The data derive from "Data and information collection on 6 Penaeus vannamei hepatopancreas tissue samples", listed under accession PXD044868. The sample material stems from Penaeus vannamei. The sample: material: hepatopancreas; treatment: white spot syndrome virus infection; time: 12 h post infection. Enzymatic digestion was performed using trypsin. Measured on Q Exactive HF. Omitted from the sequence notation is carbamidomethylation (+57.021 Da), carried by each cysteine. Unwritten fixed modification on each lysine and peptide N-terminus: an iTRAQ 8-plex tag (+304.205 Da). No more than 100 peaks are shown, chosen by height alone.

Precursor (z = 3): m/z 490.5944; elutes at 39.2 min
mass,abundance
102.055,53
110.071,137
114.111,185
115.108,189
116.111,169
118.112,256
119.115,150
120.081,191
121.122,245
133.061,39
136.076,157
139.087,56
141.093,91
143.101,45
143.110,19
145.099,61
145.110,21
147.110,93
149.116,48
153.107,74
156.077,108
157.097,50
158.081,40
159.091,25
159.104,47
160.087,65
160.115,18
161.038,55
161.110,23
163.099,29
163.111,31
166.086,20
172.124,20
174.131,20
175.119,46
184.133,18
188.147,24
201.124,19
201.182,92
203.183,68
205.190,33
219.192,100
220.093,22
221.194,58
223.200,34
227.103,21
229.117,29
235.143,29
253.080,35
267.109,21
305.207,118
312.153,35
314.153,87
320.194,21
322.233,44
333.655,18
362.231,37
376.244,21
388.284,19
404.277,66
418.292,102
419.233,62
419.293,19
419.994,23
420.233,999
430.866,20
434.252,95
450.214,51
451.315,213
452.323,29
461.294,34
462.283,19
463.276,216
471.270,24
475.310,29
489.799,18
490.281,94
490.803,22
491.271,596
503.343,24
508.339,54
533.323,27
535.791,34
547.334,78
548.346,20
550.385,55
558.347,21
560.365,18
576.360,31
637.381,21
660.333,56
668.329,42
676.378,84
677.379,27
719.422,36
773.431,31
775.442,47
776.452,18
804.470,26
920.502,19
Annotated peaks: 156.077 [y1 +H], 333.655 [y5 2+], 418.292 [b1 +I], 475.310 [b2 +G], 576.360 [b3 +T], 804.470 [b5 +VE], 471.270 [b6 2+ +H], 535.791 [b7 2+ +E], 558.347 [b3-H2O], 102.055 [immonium E], 110.071 [immonium H], 114.111 [tag reporter], 115.108 [tag reporter], 116.111 [tag reporter], 118.112 [tag reporter], 119.115 [tag reporter], 121.122 [tag reporter], 419.293 [b1 M+1]
Best candidate: IGTVEHEMLH
Estimated probability: 0.75
Close rivals: none
Neutral mass: 1468.761 Da